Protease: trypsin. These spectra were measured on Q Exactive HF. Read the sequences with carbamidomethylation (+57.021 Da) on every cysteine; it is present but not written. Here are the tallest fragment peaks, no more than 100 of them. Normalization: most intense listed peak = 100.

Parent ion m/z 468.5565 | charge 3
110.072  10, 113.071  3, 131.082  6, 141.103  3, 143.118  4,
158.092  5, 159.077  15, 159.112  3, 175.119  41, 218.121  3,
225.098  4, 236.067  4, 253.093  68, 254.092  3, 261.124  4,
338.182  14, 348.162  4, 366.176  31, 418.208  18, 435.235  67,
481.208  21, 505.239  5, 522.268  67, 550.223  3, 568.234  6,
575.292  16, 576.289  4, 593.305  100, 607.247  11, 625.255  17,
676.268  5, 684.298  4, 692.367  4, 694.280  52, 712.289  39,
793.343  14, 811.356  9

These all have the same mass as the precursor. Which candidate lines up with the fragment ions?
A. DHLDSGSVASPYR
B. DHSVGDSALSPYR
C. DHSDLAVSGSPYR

A = DHLDSGSVASPYR.

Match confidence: 0.99
Peak assignments:
immonium H 110.072
internal AS-CO 131.082
y1-NH3 158.092
internal AS 159.077
y1 175.119
y3^2 218.121
a2 225.098
b2 253.093
internal PY 261.124
y2 338.182
b3-H2O 348.162
b3 366.176
y3-NH3 418.208
y3 435.235
b4 481.208
y4-NH3 505.239
y4 522.268
b5-H2O 550.223
b5 568.234
y5-H2O 575.292
y11^2 576.289
y5 593.305
b6-H2O 607.247
b6 625.255
a7 684.298
y6 692.367
b7-H2O 694.280
b7 712.289
b8-H2O 793.343
b8 811.356